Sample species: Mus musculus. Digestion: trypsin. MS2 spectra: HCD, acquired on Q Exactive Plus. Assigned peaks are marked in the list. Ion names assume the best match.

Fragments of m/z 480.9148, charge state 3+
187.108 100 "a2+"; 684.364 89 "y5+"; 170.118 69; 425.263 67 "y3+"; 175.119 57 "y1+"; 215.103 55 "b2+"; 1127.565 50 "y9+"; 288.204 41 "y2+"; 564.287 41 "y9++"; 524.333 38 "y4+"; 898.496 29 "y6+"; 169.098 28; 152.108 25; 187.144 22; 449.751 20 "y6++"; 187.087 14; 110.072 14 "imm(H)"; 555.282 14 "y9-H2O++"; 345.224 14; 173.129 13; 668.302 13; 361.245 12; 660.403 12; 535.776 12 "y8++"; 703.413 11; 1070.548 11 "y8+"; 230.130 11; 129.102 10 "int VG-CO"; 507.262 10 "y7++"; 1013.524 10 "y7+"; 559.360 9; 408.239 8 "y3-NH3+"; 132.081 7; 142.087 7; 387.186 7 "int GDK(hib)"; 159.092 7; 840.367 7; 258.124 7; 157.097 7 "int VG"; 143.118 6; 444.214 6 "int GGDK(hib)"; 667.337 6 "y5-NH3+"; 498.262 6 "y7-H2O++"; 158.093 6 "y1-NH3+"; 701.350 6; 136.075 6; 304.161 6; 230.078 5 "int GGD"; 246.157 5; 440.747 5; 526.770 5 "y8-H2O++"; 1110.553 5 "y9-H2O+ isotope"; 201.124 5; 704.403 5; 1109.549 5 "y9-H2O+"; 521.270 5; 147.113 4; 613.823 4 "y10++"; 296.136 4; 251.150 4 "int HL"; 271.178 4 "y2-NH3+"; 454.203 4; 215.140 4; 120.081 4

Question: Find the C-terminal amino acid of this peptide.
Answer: Arginine (R).

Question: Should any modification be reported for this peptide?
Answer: Yep: hydroxyisobutyrylation on K7 and carbamidomethylation on C8.

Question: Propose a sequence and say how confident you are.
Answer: VDVGGDK(hib)C(cam)VHLR, 0.90

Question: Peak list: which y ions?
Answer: y1, y2, y3, y4, y5, y6, y7, y8, y9 and y10.

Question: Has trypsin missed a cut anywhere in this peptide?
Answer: It has none.

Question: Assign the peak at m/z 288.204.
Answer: It is y2+ at m/z 288.204: the last 2 residues (LR), charge 1+.

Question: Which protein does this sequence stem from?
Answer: Cystatin-B (Cstb, Q62426), residues 57 to 68.